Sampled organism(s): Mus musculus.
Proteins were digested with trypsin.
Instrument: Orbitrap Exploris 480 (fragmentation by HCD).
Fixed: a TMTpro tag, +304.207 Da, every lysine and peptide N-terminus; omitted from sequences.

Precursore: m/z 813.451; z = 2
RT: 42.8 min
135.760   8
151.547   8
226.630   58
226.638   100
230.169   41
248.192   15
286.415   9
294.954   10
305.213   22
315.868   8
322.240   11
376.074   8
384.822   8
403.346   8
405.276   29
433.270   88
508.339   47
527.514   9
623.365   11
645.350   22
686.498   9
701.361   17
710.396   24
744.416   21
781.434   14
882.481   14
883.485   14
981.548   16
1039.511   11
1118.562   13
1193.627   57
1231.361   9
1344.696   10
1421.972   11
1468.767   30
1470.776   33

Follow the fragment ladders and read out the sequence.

The 2+ precursor ion, m/z 813.451, has neutral mass 1624.887 Da.

y ladder as read from the C-terminus, with water plus a proton (19.018) as the base:
y2 508.339: +489.321 = a gap that may be G + K(+304.21) (this step gives no order)
y3 623.365: +115.026 = D
y4 710.396: +87.031 = S
y5 781.434: +71.038 = A
y6 882.481: +101.047 = T
y7 981.548: +99.067 = V
y9 1193.627: +212.079 = a gap that may be D + P (this step gives no order)
Going from the last y ion to the whole peptide (MH+): 432.27 = Q with the terminal +304.21

For the b series, read from the N-terminus and start from a proton (1.007):
b1 433.270: +432.263 = Q with the terminal +304.21
b3 645.350: +212.080 = a gap that may be D + P (this step gives no order)
b4 744.416: +99.066 = V
b 1118.562: +374.146 = a gap that this step does not resolve
End of the b ladder to MH+ - H2O: 489.32 = a gap that may be G + K(+304.21) (this step gives no order)

What the steps support is Q[212.080]VTASD[489.321]; they leave the rest open.

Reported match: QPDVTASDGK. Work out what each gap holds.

212.080: PD, 212.080 by calculation
489.321: GK(tmtpro), 489.324 by calculation
Peptide mass: 1624.892 Da (calculated).

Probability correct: 0.99
Annotated peaks: 433.270 (b1+) | 1193.627 (y9+) | 508.339 (y2+) | 405.276 (a1+) | 710.396 (y4+) | 645.350 (b3+) | 305.213 (cleaved tag) | 744.416 (b4+) | 981.548 (y7+) | 883.485 (y6+ 13C) | 781.434 (y5+) | 882.481 (y6+) | 1118.562 (b8+) | 623.365 (y3+)